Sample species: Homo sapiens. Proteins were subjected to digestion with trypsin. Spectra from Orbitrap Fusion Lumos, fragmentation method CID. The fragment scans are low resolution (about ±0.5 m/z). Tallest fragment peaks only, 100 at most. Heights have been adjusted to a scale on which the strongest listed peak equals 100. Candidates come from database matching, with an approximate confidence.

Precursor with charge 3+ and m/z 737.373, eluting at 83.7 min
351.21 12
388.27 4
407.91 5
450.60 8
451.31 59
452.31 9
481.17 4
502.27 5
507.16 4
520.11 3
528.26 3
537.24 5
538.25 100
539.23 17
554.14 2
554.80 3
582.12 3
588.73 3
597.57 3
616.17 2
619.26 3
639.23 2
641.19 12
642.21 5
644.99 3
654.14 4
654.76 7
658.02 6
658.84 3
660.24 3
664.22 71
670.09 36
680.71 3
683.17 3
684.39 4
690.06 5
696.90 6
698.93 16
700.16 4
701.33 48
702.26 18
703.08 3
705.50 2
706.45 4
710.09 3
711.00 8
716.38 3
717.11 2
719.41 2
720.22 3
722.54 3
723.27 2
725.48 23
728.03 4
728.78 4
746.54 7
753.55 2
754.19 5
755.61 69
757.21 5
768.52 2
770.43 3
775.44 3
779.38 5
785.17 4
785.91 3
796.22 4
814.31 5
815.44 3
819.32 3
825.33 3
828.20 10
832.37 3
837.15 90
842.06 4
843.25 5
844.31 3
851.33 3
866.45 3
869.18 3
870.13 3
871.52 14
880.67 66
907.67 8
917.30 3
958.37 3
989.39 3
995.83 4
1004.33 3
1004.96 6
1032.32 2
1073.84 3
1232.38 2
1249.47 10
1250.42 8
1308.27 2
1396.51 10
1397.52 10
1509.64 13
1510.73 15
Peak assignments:
451.31 → y1
538.25 → y2
701.33 → y3
351.21 → y3²⁺
907.67 → y13²⁺
528.26 → b5
641.19 → b6
843.25 → b8
958.37 → b9
1249.47 → b12
1396.51 → b13
698.93 → b13²⁺
1509.64 → b14
755.61 → b14²⁺
837.15 → b15²⁺
880.67 → b16²⁺
825.33 → b8-H2O
871.52 → b16-H2O²⁺
828.20 → b15-H2O²⁺ or b15-NH3²⁺
452.31 → y1 iso1
539.23 → y2 iso1
642.21 → b6 iso1
702.26 → y3 iso1
844.31 → b8 iso1
1250.42 → b12 iso1
1397.52 → b13 iso1
1510.73 → b14 iso1
Possible sequences:
1. TTPPMLDSDGSFFLYSK[+304.2071] - 0.99
Elemental formula: C95[13C]7H153N19[15N]2O31S
Bonds covered: 10 of 16
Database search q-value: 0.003